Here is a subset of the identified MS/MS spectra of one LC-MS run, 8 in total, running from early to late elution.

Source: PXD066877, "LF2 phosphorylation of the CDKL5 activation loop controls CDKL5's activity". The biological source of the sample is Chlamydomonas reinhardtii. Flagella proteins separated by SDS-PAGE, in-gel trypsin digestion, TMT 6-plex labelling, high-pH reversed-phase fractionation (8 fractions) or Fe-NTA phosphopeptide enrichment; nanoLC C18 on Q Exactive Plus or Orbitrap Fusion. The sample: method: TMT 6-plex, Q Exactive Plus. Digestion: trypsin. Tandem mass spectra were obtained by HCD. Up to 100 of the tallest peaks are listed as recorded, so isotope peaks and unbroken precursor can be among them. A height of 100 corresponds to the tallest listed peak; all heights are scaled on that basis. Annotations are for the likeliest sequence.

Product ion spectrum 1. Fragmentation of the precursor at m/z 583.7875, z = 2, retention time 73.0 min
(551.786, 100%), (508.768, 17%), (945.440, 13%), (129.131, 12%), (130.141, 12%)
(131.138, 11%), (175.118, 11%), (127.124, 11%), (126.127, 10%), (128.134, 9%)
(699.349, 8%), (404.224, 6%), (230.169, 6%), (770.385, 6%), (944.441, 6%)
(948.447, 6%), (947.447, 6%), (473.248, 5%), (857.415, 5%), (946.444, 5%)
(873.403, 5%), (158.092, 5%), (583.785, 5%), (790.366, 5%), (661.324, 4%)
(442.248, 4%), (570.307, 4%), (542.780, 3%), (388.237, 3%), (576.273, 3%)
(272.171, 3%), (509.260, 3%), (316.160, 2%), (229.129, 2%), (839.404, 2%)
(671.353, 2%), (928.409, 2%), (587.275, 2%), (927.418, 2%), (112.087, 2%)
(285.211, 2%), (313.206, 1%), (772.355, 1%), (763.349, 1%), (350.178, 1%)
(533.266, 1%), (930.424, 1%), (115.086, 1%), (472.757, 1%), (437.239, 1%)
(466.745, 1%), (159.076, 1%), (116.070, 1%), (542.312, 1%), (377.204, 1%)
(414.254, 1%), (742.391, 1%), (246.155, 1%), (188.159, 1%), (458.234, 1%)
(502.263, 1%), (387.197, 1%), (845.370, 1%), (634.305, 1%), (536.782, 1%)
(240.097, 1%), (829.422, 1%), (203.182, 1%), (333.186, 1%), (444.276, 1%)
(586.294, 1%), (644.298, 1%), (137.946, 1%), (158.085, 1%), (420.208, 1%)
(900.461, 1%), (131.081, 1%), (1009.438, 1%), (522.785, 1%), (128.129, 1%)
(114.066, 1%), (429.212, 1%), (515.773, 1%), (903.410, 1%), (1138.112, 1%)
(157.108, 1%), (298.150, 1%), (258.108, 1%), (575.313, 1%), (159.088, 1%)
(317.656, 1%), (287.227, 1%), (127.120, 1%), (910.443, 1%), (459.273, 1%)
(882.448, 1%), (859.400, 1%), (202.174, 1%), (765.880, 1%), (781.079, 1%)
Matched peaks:
175.118  y1 +R
246.155  y2 +A
333.186  y3 +S
404.224  y4 +A
533.266  y5 +E
661.324  y6 +Q
790.366  y7 +E
377.204  b1 +[TMT6plex]-M[Oxidation]
634.305  b3 +EQ
763.349  b4 +E
157.108  y1-H2O
158.092  y1-NH3
229.129  y2-NH3
316.160  y3-NH3
387.197  y4-NH3
644.298  y6-NH3
772.355  y7-H2O
442.248  b2-CH4SO
570.307  b3-CH4SO
699.349  b4-CH4SO
770.385  b5-CH4SO
857.415  b6-CH4SO
903.410  b6-H2O
551.786  parent-CH4SO 2+
583.785  parent 2+
112.087  immonium R-NH3
230.169  cleaved tag
126.127  reporter
127.120  reporter
127.124  reporter
128.129  reporter
128.134  reporter
129.131  reporter
130.141  reporter
131.138  reporter
Likeliest peptide: [TMT6plex]-M[Oxidation]EQEASAR (high)
PTMs: a TMT 6/10/11-plex tag on the N-terminus and oxidation on M1; Error: +0.4 ppm; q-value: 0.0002

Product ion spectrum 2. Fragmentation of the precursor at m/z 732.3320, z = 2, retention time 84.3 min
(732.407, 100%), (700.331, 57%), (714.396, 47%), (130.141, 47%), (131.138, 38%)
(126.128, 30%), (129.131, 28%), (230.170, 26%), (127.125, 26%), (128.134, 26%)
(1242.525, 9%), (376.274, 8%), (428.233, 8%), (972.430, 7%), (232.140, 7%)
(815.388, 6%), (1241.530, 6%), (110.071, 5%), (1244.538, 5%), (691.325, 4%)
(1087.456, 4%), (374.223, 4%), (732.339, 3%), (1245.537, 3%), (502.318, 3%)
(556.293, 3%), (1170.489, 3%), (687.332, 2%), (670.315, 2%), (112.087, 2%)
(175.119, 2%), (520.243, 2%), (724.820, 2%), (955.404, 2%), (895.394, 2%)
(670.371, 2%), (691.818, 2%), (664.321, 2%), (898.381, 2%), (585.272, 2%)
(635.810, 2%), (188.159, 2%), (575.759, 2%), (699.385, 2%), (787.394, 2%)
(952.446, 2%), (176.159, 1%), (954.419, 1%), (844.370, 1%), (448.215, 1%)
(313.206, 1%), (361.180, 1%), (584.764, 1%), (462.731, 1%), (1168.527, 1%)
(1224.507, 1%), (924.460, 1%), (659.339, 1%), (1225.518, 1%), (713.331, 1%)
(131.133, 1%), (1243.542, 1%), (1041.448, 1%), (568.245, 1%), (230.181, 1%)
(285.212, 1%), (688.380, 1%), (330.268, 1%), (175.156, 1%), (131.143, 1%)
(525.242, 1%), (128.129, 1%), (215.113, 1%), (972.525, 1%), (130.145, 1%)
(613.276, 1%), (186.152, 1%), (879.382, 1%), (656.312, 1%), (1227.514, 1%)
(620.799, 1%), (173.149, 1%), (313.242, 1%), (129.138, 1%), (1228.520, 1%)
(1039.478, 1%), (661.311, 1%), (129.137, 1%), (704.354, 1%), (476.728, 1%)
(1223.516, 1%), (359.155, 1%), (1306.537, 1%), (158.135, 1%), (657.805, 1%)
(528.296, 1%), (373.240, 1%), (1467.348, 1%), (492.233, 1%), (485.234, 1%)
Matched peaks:
175.119  y1 +R
232.140  y2 +G
361.180  y3 +E
448.215  y4 +S
585.272  y5 +H
713.331  y6 +Q
844.370  y7 +M
972.430  y8 +Q
1087.456  y9 +D
492.233  b2 +[TMT6plex]-M[Oxidation]D
879.382  b5 +QMQ
215.113  y2-NH3
568.245  y5-NH3
954.419  y8-H2O
955.404  y8-NH3
428.233  b2-CH4SO
556.293  b3-CH4SO
687.332  b4-CH4SO
815.388  b5-CH4SO
952.446  b6-CH4SO
1039.478  b7-CH4SO
1168.527  b8-CH4SO
700.331  parent-CH4SO 2+
110.071  immonium H
112.087  immonium R-NH3
230.170  cleaved tag
126.128  reporter
127.125  reporter
128.129  reporter
128.134  reporter
129.131  reporter
129.137  reporter
129.138  reporter
130.141  reporter
130.145  reporter
131.133  reporter
131.138  reporter
131.143  reporter
Likeliest peptide: [TMT6plex]-M[Oxidation]DQMQHSEGR (high)
PTMs: a TMT 6/10/11-plex tag on the N-terminus and oxidation on M1; Error: -0.1 ppm; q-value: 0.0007

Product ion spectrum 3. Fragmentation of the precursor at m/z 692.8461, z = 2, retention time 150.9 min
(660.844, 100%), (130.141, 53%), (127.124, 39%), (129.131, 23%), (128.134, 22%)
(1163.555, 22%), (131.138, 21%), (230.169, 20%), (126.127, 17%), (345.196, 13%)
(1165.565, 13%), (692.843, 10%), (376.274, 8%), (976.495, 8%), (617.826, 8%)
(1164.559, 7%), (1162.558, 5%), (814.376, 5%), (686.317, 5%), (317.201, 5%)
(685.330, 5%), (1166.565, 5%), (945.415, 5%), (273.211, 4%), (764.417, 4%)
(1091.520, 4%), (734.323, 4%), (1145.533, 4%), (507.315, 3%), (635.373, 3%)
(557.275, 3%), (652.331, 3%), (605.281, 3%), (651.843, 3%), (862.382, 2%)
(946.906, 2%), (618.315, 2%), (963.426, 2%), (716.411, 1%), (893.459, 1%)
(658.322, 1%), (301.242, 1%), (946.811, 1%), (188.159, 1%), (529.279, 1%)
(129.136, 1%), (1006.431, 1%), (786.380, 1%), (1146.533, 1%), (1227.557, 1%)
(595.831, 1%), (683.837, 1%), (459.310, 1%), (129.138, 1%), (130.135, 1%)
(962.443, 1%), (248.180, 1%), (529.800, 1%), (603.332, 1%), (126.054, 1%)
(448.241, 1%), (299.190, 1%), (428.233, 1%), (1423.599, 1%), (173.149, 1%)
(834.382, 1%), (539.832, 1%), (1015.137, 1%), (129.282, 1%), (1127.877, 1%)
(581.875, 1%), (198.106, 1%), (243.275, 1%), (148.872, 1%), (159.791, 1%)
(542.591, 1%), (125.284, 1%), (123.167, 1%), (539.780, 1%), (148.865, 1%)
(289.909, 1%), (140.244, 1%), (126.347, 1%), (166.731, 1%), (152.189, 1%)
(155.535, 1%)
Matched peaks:
376.274  y1 +K[TMT6plex]
507.315  y2 +M
635.373  y3 +Q
764.417  y4 +E
893.459  y5 +E
345.196  b1 +[TMT6plex]-D
976.495  y6-CH4SO
428.233  b2-CH4SO
557.275  b3-CH4SO
686.317  b4-CH4SO
814.376  b5-CH4SO
945.415  b6-CH4SO
317.201  a1
660.844  parent-CH4SO 2+
683.837  parent-H2O 2+
692.843  parent 2+
230.169  cleaved tag
126.127  reporter
127.124  reporter
128.134  reporter
129.131  reporter
129.136  reporter
129.138  reporter
130.135  reporter
130.141  reporter
131.138  reporter
Likeliest peptide: [TMT6plex]-DM[Oxidation]EEQMK[TMT6plex] (high)
PTMs: a TMT 6/10/11-plex tag on the N-terminus, oxidation on M2 and a TMT 6/10/11-plex tag on K7; Error: -0.2 ppm; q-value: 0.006

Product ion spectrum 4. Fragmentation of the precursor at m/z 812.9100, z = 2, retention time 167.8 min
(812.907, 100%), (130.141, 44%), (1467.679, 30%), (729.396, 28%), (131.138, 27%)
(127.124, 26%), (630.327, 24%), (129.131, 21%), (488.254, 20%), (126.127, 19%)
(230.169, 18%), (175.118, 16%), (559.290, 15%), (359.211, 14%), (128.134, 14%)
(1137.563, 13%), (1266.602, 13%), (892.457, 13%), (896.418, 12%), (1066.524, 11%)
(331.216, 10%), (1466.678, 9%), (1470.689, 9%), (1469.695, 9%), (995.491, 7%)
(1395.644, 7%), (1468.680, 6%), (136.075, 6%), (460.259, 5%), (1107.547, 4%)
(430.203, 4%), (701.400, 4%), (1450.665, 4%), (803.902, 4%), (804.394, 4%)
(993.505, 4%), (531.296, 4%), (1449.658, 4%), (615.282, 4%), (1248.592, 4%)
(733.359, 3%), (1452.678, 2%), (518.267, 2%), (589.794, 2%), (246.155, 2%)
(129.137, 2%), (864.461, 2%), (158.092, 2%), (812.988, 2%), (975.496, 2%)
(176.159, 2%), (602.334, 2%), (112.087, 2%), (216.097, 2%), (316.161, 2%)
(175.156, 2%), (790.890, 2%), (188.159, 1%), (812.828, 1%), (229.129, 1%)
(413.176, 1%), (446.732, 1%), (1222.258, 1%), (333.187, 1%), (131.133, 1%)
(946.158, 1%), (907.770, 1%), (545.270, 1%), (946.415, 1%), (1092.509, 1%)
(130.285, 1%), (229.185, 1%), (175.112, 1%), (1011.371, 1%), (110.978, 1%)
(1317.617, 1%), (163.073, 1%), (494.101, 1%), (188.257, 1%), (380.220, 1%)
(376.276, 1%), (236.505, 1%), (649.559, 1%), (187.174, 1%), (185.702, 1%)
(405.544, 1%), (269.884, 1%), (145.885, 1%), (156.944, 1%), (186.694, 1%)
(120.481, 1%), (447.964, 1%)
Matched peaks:
175.118  y1 +R
246.155  y2 +A
333.187  y3 +S
518.267  y5 +AN
733.359  y7 +TN
896.418  y8 +Y
995.491  y9 +V
1066.524  y10 +A
1137.563  y11 +A
1266.602  y12 +E
359.211  b1 +[TMT6plex]-E
488.254  b2 +E
559.290  b3 +A
630.327  b4 +A
729.396  b5 +V
892.457  b6 +Y
993.505  b7 +T
1107.547  b8 +N
158.092  y1-NH3
229.129  y2-NH3
316.161  y3-NH3
430.203  y4-NH3
615.282  y6-NH3
1248.592  y12-H2O
975.496  b7-H2O
331.216  a1
460.259  a2
531.296  a3
602.334  a4
701.400  a5
864.461  a6
803.902  parent-H2O 2+
812.907  parent 2+
216.097  TN internal
112.087  immonium R-NH3
136.075  immonium Y
230.169  cleaved tag
126.127  reporter
127.124  reporter
128.134  reporter
129.131  reporter
129.137  reporter
130.141  reporter
131.133  reporter
131.138  reporter
Likeliest peptide: [TMT6plex]-EEAAVYTNANSAR (very high)
PTMs: a TMT 6/10/11-plex tag on the N-terminus; Error: -0.1 ppm; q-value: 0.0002

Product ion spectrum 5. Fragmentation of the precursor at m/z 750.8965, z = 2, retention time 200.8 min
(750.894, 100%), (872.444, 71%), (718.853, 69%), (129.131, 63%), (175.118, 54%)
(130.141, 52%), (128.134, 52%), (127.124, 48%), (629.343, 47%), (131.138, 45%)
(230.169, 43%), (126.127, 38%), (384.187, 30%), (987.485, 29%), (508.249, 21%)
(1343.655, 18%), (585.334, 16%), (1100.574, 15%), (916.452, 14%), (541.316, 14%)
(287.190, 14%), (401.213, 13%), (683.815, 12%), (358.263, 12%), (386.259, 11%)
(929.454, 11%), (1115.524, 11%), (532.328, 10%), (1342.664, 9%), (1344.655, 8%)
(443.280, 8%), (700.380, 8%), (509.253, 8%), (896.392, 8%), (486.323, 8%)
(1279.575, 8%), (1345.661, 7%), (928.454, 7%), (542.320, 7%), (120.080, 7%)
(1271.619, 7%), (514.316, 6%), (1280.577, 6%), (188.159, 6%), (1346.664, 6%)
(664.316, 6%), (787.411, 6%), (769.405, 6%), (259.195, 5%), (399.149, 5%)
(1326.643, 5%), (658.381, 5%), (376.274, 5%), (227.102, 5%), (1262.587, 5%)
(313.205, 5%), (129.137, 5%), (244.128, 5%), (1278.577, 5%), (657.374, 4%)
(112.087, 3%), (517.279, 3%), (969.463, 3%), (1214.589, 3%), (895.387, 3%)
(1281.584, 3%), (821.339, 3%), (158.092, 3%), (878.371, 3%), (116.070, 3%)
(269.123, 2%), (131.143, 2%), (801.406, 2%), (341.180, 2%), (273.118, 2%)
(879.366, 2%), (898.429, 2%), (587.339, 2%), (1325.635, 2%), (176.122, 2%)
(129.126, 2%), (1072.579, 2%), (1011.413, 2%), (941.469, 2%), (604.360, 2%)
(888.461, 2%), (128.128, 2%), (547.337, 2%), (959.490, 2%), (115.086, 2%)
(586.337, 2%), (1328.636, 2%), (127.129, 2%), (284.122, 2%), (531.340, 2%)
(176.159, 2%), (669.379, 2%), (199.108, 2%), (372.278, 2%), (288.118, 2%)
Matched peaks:
175.118  y1 +R
401.213  y3 +PE
585.334  y5 +AL
801.406  y7 +SE
872.444  y8 +A
1115.524  y11 +GAD
1214.589  y12 +V
287.190  b1 +[TMT6plex]-G
386.259  b2 +V
443.280  b3 +G
514.316  b4 +A
629.343  b5 +D
700.380  b6 +A
787.411  b7 +S
916.452  b8 +E
987.485  b9 +A
1100.574  b10 +L
158.092  y1-NH3
384.187  y3-NH3
969.463  y9-H2O
769.405  b7-H2O
259.195  a1
358.263  a2
486.323  a4
888.461  a8
959.490  a9
1072.579  a10
750.894  parent 2+
199.108  PE-CO internal
227.102  PE internal
288.118  ASE internal
112.087  immonium R-NH3
230.169  cleaved tag
126.127  reporter
127.124  reporter
127.129  reporter
128.128  reporter
128.134  reporter
129.126  reporter
129.131  reporter
129.137  reporter
130.141  reporter
131.138  reporter
131.143  reporter
176.122  y1 13C
586.337  y5 13C
Likeliest peptide: [TMT6plex]-GVGADASEALPER (very high)
PTMs: a TMT 6/10/11-plex tag on the N-terminus; Error: +0.1 ppm; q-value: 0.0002

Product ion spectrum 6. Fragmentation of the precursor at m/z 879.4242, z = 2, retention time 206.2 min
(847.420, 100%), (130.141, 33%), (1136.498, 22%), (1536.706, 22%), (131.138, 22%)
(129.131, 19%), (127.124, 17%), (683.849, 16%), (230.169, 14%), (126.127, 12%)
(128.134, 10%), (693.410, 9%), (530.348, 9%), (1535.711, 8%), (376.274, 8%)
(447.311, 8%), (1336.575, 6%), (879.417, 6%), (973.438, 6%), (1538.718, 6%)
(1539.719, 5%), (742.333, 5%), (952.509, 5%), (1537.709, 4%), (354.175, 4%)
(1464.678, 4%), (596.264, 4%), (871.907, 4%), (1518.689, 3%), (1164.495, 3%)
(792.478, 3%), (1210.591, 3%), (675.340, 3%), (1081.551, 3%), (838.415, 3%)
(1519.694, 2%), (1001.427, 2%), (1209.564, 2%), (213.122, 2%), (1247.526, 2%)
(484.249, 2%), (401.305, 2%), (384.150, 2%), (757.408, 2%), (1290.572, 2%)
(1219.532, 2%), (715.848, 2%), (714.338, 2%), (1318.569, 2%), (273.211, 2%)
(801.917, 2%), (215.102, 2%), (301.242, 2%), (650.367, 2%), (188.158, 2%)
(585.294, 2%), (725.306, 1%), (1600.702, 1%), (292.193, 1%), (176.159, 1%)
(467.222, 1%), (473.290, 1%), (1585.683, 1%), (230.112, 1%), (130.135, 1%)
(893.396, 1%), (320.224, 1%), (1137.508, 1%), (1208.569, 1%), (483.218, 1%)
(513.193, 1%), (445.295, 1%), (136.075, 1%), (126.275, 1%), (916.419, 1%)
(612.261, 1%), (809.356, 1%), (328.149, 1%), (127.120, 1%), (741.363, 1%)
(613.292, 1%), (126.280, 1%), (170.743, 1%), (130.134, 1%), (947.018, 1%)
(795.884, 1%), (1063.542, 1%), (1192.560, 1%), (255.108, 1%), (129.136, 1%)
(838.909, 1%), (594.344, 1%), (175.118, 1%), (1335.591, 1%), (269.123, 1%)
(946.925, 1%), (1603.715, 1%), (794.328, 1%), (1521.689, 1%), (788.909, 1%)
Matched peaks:
376.274  y1 +K[TMT6plex]
447.311  y2 +A
594.344  y3 +M[Oxidation]
757.408  y4 +Y
715.848  y9 2+
213.122  b2 +[Acetyl]-AV
328.149  b3 +D
484.249  b4 +R
613.292  b5 +E
742.333  b6 +E
1001.427  b8 +C[Carbamidomethyl]V
1164.495  b9 +Y
530.348  y3-CH4SO
693.410  y4-CH4SO
792.478  y5-CH4SO
952.509  y6-CH4SO
1081.551  y7-CH4SO
1210.591  y8-CH4SO
683.849  y9-CH4SO 2+
467.222  b4-NH3
596.264  b5-NH3
725.306  b6-NH3
1247.526  b10-CH4SO
1318.569  b11-CH4SO
585.294  a5
714.338  a6
973.438  a8
1136.498  a9
847.420  parent-CH4SO 2+
879.417  parent 2+
136.075  immonium Y
230.169  cleaved tag
126.127  reporter
127.120  reporter
127.124  reporter
128.134  reporter
129.131  reporter
129.136  reporter
130.134  reporter
130.135  reporter
130.141  reporter
131.138  reporter
1137.508  a9 13C
Likeliest peptide: [Acetyl]-AVDREEC[Carbamidomethyl]VYM[Oxidation]AK[TMT6plex] (high)
PTMs: acetylation on the N-terminus, carbamidomethylation on C7, oxidation on M10 and a TMT 6/10/11-plex tag on K12; Error: +0.7 ppm; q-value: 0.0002

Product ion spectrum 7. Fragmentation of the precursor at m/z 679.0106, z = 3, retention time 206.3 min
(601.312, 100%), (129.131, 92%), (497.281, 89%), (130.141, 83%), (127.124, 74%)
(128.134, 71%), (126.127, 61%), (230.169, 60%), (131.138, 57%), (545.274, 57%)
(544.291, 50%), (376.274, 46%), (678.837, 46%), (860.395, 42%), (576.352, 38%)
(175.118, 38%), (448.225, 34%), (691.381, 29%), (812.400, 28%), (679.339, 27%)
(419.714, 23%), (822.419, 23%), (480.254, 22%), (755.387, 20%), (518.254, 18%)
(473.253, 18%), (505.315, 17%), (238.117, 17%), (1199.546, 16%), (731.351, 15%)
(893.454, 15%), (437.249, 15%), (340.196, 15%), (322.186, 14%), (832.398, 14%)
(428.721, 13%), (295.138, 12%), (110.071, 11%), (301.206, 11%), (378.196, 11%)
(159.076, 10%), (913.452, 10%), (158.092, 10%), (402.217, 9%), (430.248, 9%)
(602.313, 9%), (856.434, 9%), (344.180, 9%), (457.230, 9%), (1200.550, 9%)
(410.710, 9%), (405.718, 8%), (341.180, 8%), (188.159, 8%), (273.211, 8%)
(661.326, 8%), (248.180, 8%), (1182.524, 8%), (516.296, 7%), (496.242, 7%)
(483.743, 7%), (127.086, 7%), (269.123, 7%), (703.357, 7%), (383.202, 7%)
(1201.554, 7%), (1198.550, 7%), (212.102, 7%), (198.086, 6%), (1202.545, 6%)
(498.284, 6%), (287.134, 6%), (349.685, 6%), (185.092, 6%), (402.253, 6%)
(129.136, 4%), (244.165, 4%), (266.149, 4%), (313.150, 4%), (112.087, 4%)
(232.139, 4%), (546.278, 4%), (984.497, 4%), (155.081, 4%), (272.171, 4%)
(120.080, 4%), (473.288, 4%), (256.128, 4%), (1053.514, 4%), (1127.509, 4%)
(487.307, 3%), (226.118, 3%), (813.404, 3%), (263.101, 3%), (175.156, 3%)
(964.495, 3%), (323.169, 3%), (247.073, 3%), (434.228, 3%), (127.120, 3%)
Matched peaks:
376.274  y1 +K[TMT6plex]
505.315  y2 +E
576.352  y3 +A
691.381  y4 +D
822.419  y5 +M
893.454  y6 +A
964.495  y7 +A
402.217  b2 +[TMT6plex]-GD
473.253  b3 +A
544.291  b4 +A
601.312  b5 +G
755.387  b7 +PG
856.434  b8 +T
913.452  b9 +G
984.497  b10 +A
487.307  y2-H2O
1053.514  b11-H2O
516.296  a4
212.102  GPG internal
226.118  AGP internal
238.117  PGT-H2O internal
256.128  PGT internal
287.134  GTGA internal
313.150  GPGT internal
230.169  cleaved tag
126.127  reporter
127.120  reporter
127.124  reporter
128.134  reporter
129.131  reporter
129.136  reporter
130.141  reporter
131.138  reporter
602.313  b5 13C
Likeliest peptide: [TMT6plex]-GDAAGPGTGASAAMDAEK[TMT6plex] (very high)
PTMs: a TMT 6/10/11-plex tag on the N-terminus and a TMT 6/10/11-plex tag on K18; Error: +0.3 ppm; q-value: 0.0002
Further peaks fit a co-eluting peptide: [TMT6plex]-AEDWEPPAGR/2 at m/z 678.84, with y1 175.118, y2 232.139, b2 430.248, y5 497.281, b3 545.274, b4 731.351, y7 812.400, b5 860.395

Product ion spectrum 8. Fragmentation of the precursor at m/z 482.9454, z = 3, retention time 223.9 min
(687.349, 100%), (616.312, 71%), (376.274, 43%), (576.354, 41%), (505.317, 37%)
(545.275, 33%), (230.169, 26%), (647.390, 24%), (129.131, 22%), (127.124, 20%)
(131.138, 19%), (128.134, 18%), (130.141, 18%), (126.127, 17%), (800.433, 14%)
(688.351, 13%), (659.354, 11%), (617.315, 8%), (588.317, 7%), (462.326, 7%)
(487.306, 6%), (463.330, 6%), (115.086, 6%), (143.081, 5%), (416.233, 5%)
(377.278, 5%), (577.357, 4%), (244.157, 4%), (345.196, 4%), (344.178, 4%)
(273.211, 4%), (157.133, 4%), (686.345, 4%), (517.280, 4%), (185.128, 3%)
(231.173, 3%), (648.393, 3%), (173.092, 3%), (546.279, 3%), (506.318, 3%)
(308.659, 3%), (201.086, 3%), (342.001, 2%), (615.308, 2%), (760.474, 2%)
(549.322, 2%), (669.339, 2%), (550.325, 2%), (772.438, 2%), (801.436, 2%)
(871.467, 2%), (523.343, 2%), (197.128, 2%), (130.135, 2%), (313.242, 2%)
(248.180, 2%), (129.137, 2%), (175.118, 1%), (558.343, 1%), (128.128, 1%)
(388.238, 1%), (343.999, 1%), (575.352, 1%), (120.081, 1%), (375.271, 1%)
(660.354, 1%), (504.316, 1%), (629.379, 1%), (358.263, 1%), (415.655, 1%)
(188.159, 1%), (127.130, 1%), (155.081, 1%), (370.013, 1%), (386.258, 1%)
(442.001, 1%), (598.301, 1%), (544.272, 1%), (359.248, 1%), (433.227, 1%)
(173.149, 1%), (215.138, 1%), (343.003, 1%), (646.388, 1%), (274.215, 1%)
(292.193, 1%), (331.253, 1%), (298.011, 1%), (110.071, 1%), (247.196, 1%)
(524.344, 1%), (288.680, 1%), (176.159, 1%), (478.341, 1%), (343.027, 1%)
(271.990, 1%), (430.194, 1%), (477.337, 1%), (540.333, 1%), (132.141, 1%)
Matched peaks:
376.274  y1 +K[TMT6plex]
505.317  y2 +E
576.354  y3 +A
288.680  y3 2+
647.390  y4 +A
760.474  y5 +L
345.196  b1 +[TMT6plex]-D
416.233  b2 +A
545.275  b3 +E
616.312  b4 +A
687.349  b5 +A
800.433  b6 +L
871.467  b7 +A
358.263  y1-H2O
359.248  y1-NH3
487.306  y2-H2O
244.157  y2-H2O 2+
558.343  y3-H2O
629.379  y4-H2O
598.301  b4-H2O
669.339  b5-H2O
388.238  a2
517.280  a3
588.317  a4
659.354  a5
772.438  a6
115.086  AA-CO internal
143.081  AA internal
157.133  AL-CO internal
173.092  AE-CO internal
185.128  AL internal
201.086  AE internal
230.169  cleaved tag
126.127  reporter
127.124  reporter
127.130  reporter
128.128  reporter
128.134  reporter
129.131  reporter
129.137  reporter
130.135  reporter
130.141  reporter
131.138  reporter
132.141  reporter 13C
231.173  cleaved tag 13C
377.278  y1 13C
506.318  y2 13C
546.279  b3 13C
577.357  y3 13C
617.315  b4 13C
648.393  y4 13C
660.354  a5 13C
688.351  b5 13C
801.436  b6 13C
Likeliest peptide: [TMT6plex]-DAEAALAAEK[TMT6plex] (very high)
PTMs: a TMT 6/10/11-plex tag on the N-terminus and a TMT 6/10/11-plex tag on K10; Error: +0.8 ppm; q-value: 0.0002